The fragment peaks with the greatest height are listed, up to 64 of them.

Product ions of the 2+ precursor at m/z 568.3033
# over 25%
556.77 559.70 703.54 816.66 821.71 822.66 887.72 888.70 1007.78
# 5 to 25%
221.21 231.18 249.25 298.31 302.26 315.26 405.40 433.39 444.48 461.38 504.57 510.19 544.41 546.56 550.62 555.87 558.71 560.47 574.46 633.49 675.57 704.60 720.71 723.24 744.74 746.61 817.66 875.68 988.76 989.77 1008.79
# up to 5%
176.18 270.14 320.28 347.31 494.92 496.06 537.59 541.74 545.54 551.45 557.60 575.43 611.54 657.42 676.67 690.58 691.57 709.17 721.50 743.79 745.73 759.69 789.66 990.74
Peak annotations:
347.31 → y3+ +AEK
461.38 → y4+ +N
574.46 → y5+ +L
703.54 → y6+ +E
816.66 → y7+ +L
887.72 → y8+ +A
988.76 → y9+ +T
494.92 → y9++
249.25 → b2+ +FT
320.28 → b3+ +A
433.39 → b4+ +L
675.57 → b6+ +EL
789.66 → b7+ +N
989.77 → b9+ +AE
302.26 → b3-H2O+
544.41 → b5-H2O+
221.21 → a2+
405.40 → a4+
559.70 → precursor-H2O++
545.54 → b5-H2O+ iso1
575.43 → y5+ iso1
676.67 → b6+ iso1
704.60 → y6+ iso1
817.66 → y7+ iso1
888.70 → y8+ iso1
990.74 → b9+ iso1
Top hit: FTALELNAEK
Reliability: 99%
Mods: none
Mass error: -0.0 ppm
Bonds covered: 8 of 9
Protein match: CPYC type glutaredoxin (GRXc2-1_1, D8QQY2)
Species: Selaginella moellendorffii
Order taken from the database: A8-E9

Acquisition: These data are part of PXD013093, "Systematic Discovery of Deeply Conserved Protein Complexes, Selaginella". The sample originates from Selaginella moellendorffii. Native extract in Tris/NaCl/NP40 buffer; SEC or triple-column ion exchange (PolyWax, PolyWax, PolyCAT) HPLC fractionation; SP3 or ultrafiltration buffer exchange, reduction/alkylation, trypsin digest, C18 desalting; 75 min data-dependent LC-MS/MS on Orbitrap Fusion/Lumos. Sample details: run type: fraction series; material: green tissue; extract: native protein extract, size exclusion chromatography; fraction: SEC fraction 23. The protein sample was treated with trypsin for digestion. Tandem mass spectra were obtained on Orbitrap Fusion Lumos. Fragment tolerance: 0.5 m/z.